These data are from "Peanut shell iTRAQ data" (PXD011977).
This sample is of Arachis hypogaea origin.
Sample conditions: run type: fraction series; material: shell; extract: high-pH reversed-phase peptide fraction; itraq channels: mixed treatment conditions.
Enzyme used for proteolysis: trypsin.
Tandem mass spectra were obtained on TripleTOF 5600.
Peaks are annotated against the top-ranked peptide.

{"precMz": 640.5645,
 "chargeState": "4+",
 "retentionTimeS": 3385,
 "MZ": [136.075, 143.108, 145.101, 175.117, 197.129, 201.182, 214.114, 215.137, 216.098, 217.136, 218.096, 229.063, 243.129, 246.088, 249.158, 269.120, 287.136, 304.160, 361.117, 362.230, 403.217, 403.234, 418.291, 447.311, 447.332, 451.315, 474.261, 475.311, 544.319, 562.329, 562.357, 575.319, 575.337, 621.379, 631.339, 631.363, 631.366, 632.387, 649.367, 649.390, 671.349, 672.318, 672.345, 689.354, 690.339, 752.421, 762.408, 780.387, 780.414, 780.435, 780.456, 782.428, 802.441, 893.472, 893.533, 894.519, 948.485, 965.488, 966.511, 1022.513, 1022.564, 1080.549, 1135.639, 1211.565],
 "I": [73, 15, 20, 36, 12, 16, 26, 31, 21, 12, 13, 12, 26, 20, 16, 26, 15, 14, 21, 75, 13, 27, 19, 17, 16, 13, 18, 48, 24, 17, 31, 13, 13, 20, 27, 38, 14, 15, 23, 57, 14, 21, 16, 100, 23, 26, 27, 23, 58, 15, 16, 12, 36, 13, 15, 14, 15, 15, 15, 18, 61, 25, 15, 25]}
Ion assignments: 175.117 is y1+ | 304.160 is y2+ | 403.234 is y3+ | 474.261 is y4+ | 575.319 is y5+ | 689.354 is y6+ | 802.441 is y7+ | 965.488 is y8+ | 1080.549 is y9+ | 1211.565 is y10+ | 362.230 is b1+ | 475.311 is b2+ | 562.357 is b3+ | 649.390 is b4+ | 780.414 is b5+ | 893.533 is b6+ | 1022.564 is b7+ | 1135.639 is b8+ | 287.136 is y2-NH3+ | 671.349 is y6-H2O+ | 672.318 is y6-NH3+ | 948.485 is y8-NH3+ | 544.319 is b3-H2O+ | 631.366 is b4-H2O+ | 762.408 is b5-H2O+ | 447.332 is a2+ | 621.379 is a4+ | 752.421 is a5+ | 214.114 is int. VN | 215.137 is int. IE-CO | 216.098 is int. NT | 218.096 is int. NM-CO | 243.129 is int. IE | 246.088 is int. NM | 361.117 is int. NMD | 136.075 is imm(Y)
Proposed sequence: (itraq8)-GLSSMIEIVNMDYINTAVER (99%)
Elemental formula: C103[13C]7H183N28[15N]O36S2
Calculated monoisotopic mass: 2558.3027 Da
Error: -28.8 ppm
Bond coverage: 18 of 19
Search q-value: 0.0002
Neutral mass: 2558.229 Da